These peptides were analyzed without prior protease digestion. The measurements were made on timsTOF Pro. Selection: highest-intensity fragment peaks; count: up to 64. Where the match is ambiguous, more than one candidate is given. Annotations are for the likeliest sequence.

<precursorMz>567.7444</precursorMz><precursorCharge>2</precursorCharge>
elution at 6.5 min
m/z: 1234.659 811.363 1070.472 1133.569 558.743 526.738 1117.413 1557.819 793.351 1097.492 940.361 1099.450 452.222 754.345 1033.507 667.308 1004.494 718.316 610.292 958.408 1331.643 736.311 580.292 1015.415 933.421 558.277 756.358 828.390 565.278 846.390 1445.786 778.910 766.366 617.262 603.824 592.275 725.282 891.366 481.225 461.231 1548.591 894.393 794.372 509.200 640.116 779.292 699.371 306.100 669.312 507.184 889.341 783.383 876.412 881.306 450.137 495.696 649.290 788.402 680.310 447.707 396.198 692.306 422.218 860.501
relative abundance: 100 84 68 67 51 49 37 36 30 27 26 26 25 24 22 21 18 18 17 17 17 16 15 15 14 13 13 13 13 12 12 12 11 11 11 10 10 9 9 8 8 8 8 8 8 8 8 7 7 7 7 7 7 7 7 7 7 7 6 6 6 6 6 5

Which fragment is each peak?
b5	452.222
b7 +GT	610.292
b8 +G	667.308
b9 +S	754.345
b10 +G	811.363
b11 +M(+15.99)	958.408
b12 +G	1015.415
y6-H2O	507.184
y10-H2O	779.292
y11-CH4SO	846.390
y12-CH4SO	933.421
b7-H2O	592.275
b8-H2O	649.290
b10-H2O	793.351
parent-H2O++	558.743

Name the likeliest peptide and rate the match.
HSLGGGTGSGM(+15.99)GT, secure, 99%

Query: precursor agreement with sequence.
The expected m/z is 567.7458, making the error -2.5 ppm.

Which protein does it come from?
Tubulin beta-3 chain (Tubb3, Q9ERD7), residues 137 to 149 (other genes whose proteins hold it: 7).

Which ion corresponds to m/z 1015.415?
That's b12 at m/z 1015.415, in other words the first 12 residues (HSLGGGTGSGMG), charge 1+.

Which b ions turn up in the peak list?
b5, b7, b8, b9, b10, b11 and b12.